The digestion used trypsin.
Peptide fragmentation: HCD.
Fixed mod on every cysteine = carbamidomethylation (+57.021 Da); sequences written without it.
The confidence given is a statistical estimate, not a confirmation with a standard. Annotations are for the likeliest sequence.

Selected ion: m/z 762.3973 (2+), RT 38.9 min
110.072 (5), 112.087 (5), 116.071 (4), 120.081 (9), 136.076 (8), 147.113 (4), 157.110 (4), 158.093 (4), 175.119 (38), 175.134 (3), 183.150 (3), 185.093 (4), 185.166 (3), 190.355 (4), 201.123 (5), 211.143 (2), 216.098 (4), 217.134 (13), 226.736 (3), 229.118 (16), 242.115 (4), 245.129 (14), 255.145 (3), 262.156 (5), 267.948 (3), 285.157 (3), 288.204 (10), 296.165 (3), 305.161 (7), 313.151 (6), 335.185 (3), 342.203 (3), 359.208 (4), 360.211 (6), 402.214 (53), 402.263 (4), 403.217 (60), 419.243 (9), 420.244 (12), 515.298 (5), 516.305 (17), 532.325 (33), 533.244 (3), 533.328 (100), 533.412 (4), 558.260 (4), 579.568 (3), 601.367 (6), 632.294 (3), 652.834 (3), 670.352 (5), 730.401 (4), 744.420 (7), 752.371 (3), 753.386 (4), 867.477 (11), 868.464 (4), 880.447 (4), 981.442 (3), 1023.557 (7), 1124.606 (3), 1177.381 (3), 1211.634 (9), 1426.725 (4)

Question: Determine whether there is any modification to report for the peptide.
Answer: No, none.

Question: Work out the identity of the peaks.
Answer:
- y1, 175.119
- y2, 288.204
- y5, 601.367
- y6, 730.401
- y7, 867.477
- y9, 1023.557
- y10, 1124.606
- y11, 1211.634
- y13^2, 670.352
- y14, 1426.725
- b2, 185.093
- b3, 242.115
- b4, 313.151
- b7, 558.260
- y1-H2O, 157.110
- y1-NH3, 158.093
- a4, 285.157
- precursor-H2O^2, 753.386
- SGA internal, 216.098
- imm. H, 110.072
- imm. R-NH3, 112.087

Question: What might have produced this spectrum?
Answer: PSGASTGVHEALELR - high

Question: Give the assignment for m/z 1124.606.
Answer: That's y10 at m/z 1124.606, in other words the last 10 residues (TGVHEALELR), charge 1+.

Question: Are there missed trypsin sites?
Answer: The peptide contains none.

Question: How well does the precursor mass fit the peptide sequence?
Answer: The m/z should be 762.3943 in theory, so the error is +4.0 ppm.

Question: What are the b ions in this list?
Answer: b2, b3, b4 and b7.